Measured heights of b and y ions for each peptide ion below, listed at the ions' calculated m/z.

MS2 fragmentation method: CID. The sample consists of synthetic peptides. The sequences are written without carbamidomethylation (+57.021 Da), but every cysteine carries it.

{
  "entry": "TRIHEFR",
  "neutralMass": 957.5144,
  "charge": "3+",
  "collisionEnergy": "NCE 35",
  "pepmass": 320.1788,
  "peak_list": [[129.582,2,"b2 2+"],[175.119,18,"y1"],[254.653,71,"b4 2+"],[258.156,14,"b2"],[294.648,33,"y4 2+"],[322.187,6,"y2"],[351.190,12,"y5 2+"],[371.240,12,"b3"],[392.709,10,"b6 2+"],[429.241,8,"y6 2+"],[451.230,100,"y3"],[508.299,29,"b4"],[588.289,4,"y4"]]
}

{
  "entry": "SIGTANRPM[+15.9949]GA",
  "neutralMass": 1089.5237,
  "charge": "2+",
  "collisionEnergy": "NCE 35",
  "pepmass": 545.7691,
  "peak_list": [[201.123,13,"b2"],[258.145,3,"b3"],[359.193,8,"b4"],[366.677,3,"y7 2+"],[391.165,25,"y4"],[417.200,4,"y8 2+"],[430.230,7,"b5"],[445.711,100,"y9 2+"],[472.735,14,"b9 2+"],[501.245,9,"b10 2+"],[502.253,4,"y10 2+"],[661.309,37,"y6"],[700.374,27,"b7"],[732.346,33,"y7"],[833.393,8,"y8"],[890.415,79,"y9"]]
}

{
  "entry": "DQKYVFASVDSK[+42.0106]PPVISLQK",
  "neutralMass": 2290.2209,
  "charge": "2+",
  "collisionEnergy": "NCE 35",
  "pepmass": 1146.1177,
  "peak_list": [[388.255,2,"y3"],[475.287,8,"y4"],[535.251,5,"b4"],[588.372,7,"y5"],[634.320,7,"b5"],[676.893,2,"y12 2+"],[687.440,1,"y6"],[720.409,1,"y13 2+"],[754.375,2,"b13 2+"],[755.927,1,"y14 2+"],[781.388,7,"b6"],[784.493,4,"y7"],[852.425,11,"b7"],[878.996,1,"y16 2+"],[881.545,100,"y8"],[908.978,1,"b16 2+"],[939.457,3,"b8"],[960.527,2,"y17 2+"],[1024.575,6,"y18 2+"],[1038.526,10,"b9"],[1051.651,8,"y9"],[1073.065,2,"b19 2+"],[1088.604,29,"y19 2+"],[1138.683,12,"y10"],[1153.552,4,"b10"],[1240.584,4,"b11"],[1253.710,27,"y11"],[1352.778,9,"y12"],[1410.690,48,"b12"],[1439.810,15,"y13"],[1507.743,2,"b13"],[1510.848,12,"y14"],[1657.916,12,"y15"],[1703.864,4,"b15"],[1756.984,6,"y16"],[1816.948,7,"b16"],[1920.048,3,"y17"]]
}

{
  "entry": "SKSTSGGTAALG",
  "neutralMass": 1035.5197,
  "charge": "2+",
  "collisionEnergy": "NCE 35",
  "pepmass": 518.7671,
  "peak_list": [[189.123,22,"y2"],[216.134,14,"b2"],[260.160,4,"y3"],[303.166,2,"b3"],[331.198,4,"y4"],[404.214,10,"b4"],[424.709,12,"b10 2+"],[432.245,4,"y5"],[475.251,2,"y11 2+"],[481.251,100,"b11 2+"],[489.267,4,"y6"],[491.246,18,"b5"],[546.288,10,"y7"],[548.267,4,"b6"],[605.289,6,"b7"],[633.320,12,"y8"],[706.337,8,"b8"],[734.368,4,"y9"],[777.374,22,"b9"],[821.400,12,"y10"],[848.411,78,"b10"]]
}

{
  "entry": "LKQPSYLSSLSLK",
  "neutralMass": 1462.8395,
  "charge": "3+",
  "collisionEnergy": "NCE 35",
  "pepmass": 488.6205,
  "peak_list": [[242.186,7,"b2"],[260.197,2,"y2"],[277.668,7,"b5 2+"],[317.692,10,"y6 2+"],[347.229,9,"y3"],[359.200,9,"b6 2+"],[370.245,5,"b3"],[374.234,17,"y7 2+"],[415.742,44,"b7 2+"],[455.766,5,"y8 2+"],[459.258,13,"b8 2+"],[460.313,20,"y4"],[467.298,3,"b4"],[502.774,2,"b9 2+"],[547.345,29,"y5"],[554.330,4,"b5"],[559.316,3,"b10 2+"],[602.832,10,"b11 2+"],[611.838,10,"y11 2+"],[634.377,100,"y6"],[659.374,2,"b12 2+"],[675.885,13,"y12 2+"],[717.393,17,"b6"],[747.461,21,"y7"],[830.477,6,"b7"],[910.524,6,"y8"]]
}

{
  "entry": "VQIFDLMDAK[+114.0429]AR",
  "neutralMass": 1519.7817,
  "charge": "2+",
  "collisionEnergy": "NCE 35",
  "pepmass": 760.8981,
  "peak_list": [[228.134,27,"b2"],[246.156,15,"y2"],[341.218,31,"b3"],[403.203,4,"y6 2+"],[459.745,9,"y7 2+"],[488.287,45,"b4"],[517.258,7,"y8 2+"],[559.331,57,"y4"],[590.793,14,"y9 2+"],[603.314,26,"b5"],[638.324,9,"b10 2+"],[647.335,95,"y10 2+"],[673.842,13,"b11 2+"],[674.358,95,"y5"],[711.364,33,"y11 2+"],[716.398,64,"b6"],[805.398,88,"y6"],[847.438,33,"b7"],[918.483,61,"y7"],[962.465,27,"b8"],[1033.502,86,"b9"],[1180.578,100,"y9"],[1275.640,27,"b10"],[1293.662,71,"y10"],[1346.677,17,"b11"]]
}

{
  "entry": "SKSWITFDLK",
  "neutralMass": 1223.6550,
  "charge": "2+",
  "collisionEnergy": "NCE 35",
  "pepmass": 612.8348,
  "peak_list": [[216.134,16,"b2"],[260.197,31,"y2"],[303.166,5,"b3"],[312.174,1,"y5 2+"],[352.192,5,"b6 2+"],[368.716,2,"y6 2+"],[375.224,5,"y3"],[425.727,2,"b7 2+"],[461.755,1,"y7 2+"],[483.240,2,"b8 2+"],[489.246,8,"b4"],[505.271,1,"y8 2+"],[522.292,7,"y4"],[539.782,21,"b9 2+"],[569.319,13,"y9 2+"],[602.330,6,"b5"],[623.340,23,"y5"],[703.377,5,"b6"],[736.424,28,"y6"],[850.446,6,"b7"],[922.503,40,"y7"],[965.473,74,"b8"],[1009.535,100,"y8"],[1078.557,10,"b9"]]
}

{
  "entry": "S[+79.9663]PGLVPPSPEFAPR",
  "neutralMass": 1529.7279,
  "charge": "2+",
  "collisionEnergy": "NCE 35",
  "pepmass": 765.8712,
  "peak_list": [[265.058,1,"b2"],[322.080,2,"b3"],[435.164,7,"b4"],[499.259,7,"y9 2+"],[534.232,18,"b5"],[633.846,1,"y12 2+"],[716.373,20,"y6"],[997.510,100,"y9"],[1096.579,9,"y10"]]
}

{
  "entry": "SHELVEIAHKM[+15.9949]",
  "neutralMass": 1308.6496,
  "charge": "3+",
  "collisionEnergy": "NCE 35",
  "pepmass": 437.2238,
  "peak_list": [[147.578,3,"y2 2+"],[166.053,5,"y1"],[216.107,8,"y3 2+"],[225.098,32,"b2"],[234.116,1,"b4 2+"],[251.626,17,"y4 2+"],[283.650,2,"b5 2+"],[294.148,15,"y2"],[308.168,32,"y5 2+"],[348.172,7,"b6 2+"],[354.141,13,"b3"],[372.689,8,"y6 2+"],[404.714,16,"b7 2+"],[422.223,17,"y7 2+"],[431.207,10,"y3"],[467.225,24,"b4"],[478.765,19,"y8 2+"],[502.244,64,"y4"],[508.762,8,"b9 2+"],[543.287,100,"y9 2+"],[566.293,25,"b5"],[572.809,12,"b10 2+"],[611.816,3,"y10 2+"],[615.328,26,"y5"],[695.336,60,"b6"],[744.371,11,"y6"],[808.420,11,"b7"],[843.439,3,"y7"],[879.457,3,"b8"]]
}

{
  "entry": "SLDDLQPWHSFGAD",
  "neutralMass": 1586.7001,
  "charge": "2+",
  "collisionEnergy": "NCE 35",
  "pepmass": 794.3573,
  "peak_list": [[262.103,1,"y3"],[316.150,2,"b3"],[409.172,1,"y4"],[410.175,2,"y7 2+"],[431.177,4,"b4"],[458.701,1,"y8 2+"],[496.204,1,"y5"],[544.261,15,"b5"],[546.759,2,"b9 2+"],[590.275,2,"b10 2+"],[633.263,6,"y6"],[636.786,6,"y11 2+"],[663.809,15,"b11 2+"],[672.320,35,"b6"],[692.320,11,"b12 2+"],[694.299,11,"y12 2+"],[727.839,34,"b13 2+"],[750.841,9,"y13 2+"],[769.373,14,"b7"],[819.342,4,"y7"],[916.395,100,"y8"],[955.452,6,"b8"],[1044.453,11,"y9"],[1092.511,6,"b9"],[1157.537,4,"y10"],[1179.543,3,"b10"],[1272.564,3,"y11"],[1326.611,9,"b11"],[1383.633,3,"b12"],[1387.591,3,"y12"]]
}

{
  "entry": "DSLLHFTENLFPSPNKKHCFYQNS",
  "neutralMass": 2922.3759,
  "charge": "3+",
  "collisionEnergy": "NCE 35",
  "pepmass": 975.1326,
  "peak_list": [[316.150,4,"b3"],[348.151,4,"y3"],[357.184,2,"b6 2+"],[429.234,2,"b4"],[472.230,2,"b8 2+"],[478.190,2,"y7 2+"],[511.215,6,"y4"],[529.251,6,"b9 2+"],[542.237,2,"y8 2+"],[566.293,17,"b5"],[585.793,11,"b10 2+"],[606.285,4,"y9 2+"],[658.283,11,"y5"],[659.327,7,"b11 2+"],[663.306,2,"y10 2+"],[707.854,7,"b12 2+"],[711.833,22,"y11 2+"],[713.362,22,"b6"],[751.370,14,"b13 2+"],[755.349,7,"y12 2+"],[799.896,7,"b14 2+"],[803.875,58,"y13 2+"],[814.409,11,"b7"],[818.314,16,"y6"],[856.918,17,"b15 2+"],[877.409,23,"y14 2+"],[920.965,9,"b16 2+"],[933.951,33,"y15 2+"],[943.452,68,"b8"],[955.373,36,"y7"],[985.013,9,"b17 2+"],[990.973,6,"y16 2+"],[1053.542,12,"b18 2+"],[1055.494,16,"y17 2+"],[1057.495,17,"b9"],[1083.468,9,"y8"],[1106.018,64,"y18 2+"],[1133.557,12,"b19 2+"],[1170.579,40,"b10"],[1179.552,86,"y19 2+"],[1207.092,11,"b20 2+"],[1211.563,5,"y9"],[1248.082,100,"y20 2+"],[1288.623,21,"b21 2+"],[1304.624,23,"y21 2+"],[1317.647,37,"b11"],[1325.606,1,"y10"],[1352.652,10,"b22 2+"],[1361.166,4,"y22 2+"],[1404.682,6,"y23 2+"],[1409.674,2,"b23 2+"],[1414.700,1,"b12"],[1422.658,7,"y11"],[1501.732,6,"b13"],[1509.690,4,"y12"],[1606.743,16,"y13"]]
}

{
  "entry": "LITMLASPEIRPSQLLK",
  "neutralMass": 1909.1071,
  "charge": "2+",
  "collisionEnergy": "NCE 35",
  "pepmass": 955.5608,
  "peak_list": [[328.223,11,"b3"],[373.281,5,"y3"],[459.264,5,"b4"],[572.348,11,"b5"],[643.385,5,"b6"],[685.424,21,"y6"],[726.433,16,"y13 2+"],[730.417,11,"b7"],[769.424,11,"b14 2+"],[791.953,11,"y14 2+"],[825.966,16,"b15 2+"],[841.525,21,"y7"],[842.477,47,"y15 2+"],[882.508,11,"b16 2+"],[899.019,32,"y16 2+"],[1180.705,100,"y10"],[1225.697,26,"b11"],[1267.737,74,"y11"],[1338.774,68,"y12"],[1451.858,21,"y13"],[1537.841,11,"b14"],[1582.899,5,"y14"],[1650.925,16,"b15"],[1764.009,5,"b16"]]
}

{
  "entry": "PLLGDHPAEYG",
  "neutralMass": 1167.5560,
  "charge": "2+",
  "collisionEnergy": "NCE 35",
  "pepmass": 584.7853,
  "peak_list": [[211.144,29,"b2"],[239.103,25,"y2"],[324.228,12,"b3"],[368.145,3,"y3"],[381.250,2,"b4"],[401.216,9,"b8 2+"],[423.175,1,"y8 2+"],[439.182,2,"y4"],[465.738,88,"b9 2+"],[479.717,1,"y9 2+"],[496.277,14,"b5"],[536.235,50,"y5"],[547.269,100,"b10 2+"],[633.336,58,"b6"],[673.294,10,"y6"],[730.388,3,"b7"],[788.321,6,"y7"],[801.425,23,"b8"],[845.342,47,"y8"],[930.468,73,"b9"],[958.427,97,"y9"],[1071.510,10,"y10"]]
}

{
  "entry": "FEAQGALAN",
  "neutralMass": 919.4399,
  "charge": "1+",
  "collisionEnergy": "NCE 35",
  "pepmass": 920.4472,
  "peak_list": [[348.155,5,"b3"],[445.241,3,"y5"],[476.214,5,"b4"],[533.235,1,"b5"],[573.299,7,"y6"],[604.273,11,"b6"],[644.336,13,"y7"],[717.357,44,"b7"],[788.394,100,"b8"]]
}